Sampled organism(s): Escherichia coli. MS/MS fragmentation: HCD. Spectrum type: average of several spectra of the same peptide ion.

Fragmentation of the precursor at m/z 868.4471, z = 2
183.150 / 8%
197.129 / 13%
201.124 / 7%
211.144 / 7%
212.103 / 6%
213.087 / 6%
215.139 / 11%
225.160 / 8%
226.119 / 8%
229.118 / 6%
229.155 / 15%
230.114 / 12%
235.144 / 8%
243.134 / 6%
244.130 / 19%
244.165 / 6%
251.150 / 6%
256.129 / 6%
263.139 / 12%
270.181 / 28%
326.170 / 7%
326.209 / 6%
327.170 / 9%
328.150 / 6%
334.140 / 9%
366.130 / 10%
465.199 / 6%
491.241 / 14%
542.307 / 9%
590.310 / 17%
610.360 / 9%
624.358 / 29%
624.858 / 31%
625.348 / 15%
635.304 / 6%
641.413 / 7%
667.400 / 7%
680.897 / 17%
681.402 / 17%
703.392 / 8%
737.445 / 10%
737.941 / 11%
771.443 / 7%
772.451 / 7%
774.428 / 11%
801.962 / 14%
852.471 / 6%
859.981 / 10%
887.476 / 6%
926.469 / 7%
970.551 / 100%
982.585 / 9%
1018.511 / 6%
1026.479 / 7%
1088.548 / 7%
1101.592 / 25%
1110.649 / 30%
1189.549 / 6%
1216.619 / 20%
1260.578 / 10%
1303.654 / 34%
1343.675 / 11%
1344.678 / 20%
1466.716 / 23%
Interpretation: AVVYSDMPVAIVGMAGR 99%
PTMs: none; Molecular formula: C76H126N20O22S2; Backbone bonds with an ion: 9 of 16
Fragment matches:
183.150 / 8% (none)
197.129 / 13% (none)
201.124 / 7% (none)
211.144 / 7% (none)
212.103 / 6% (none)
213.087 / 6% (none)
215.139 / 11% (none)
225.160 / 8% (none)
226.119 / 8% (none)
229.118 / 6% (none)
229.155 / 15% (none)
230.114 / 12% (none)
235.144 / 8% (none)
243.134 / 6% (none)
244.130 / 19% (none)
244.165 / 6% (none)
251.150 / 6% (none)
256.129 / 6% (none)
263.139 / 12% (none)
270.181 / 28% (b3+)
326.170 / 7% (none)
326.209 / 6% (none)
327.170 / 9% (none)
328.150 / 6% (none)
334.140 / 9% (none)
366.130 / 10% (int(YSD))
465.199 / 6% (int(VYSD))
491.241 / 14% (y5+)
542.307 / 9% (none)
590.310 / 17% (y6+)
610.360 / 9% (none)
624.358 / 29% (none)
624.858 / 31% (none)
625.348 / 15% (none)
635.304 / 6% (b6+)
641.413 / 7% (none)
667.400 / 7% (none)
680.897 / 17% (none)
681.402 / 17% (none)
703.392 / 8% (y7+)
737.445 / 10% (none)
737.941 / 11% (none)
771.443 / 7% (none)
772.451 / 7% (none)
774.428 / 11% (y8+)
801.962 / 14% (none)
852.471 / 6% (none)
859.981 / 10% (none)
887.476 / 6% (none)
926.469 / 7% (none)
970.551 / 100% (y10+)
982.585 / 9% (none)
1018.511 / 6% (none)
1026.479 / 7% (none)
1088.548 / 7% (none)
1101.592 / 25% (y11+)
1110.649 / 30% (none)
1189.549 / 6% (none)
1216.619 / 20% (y12+)
1260.578 / 10% (none)
1303.654 / 34% (y13+)
1343.675 / 11% (none)
1344.678 / 20% (none)
1466.716 / 23% (y14+)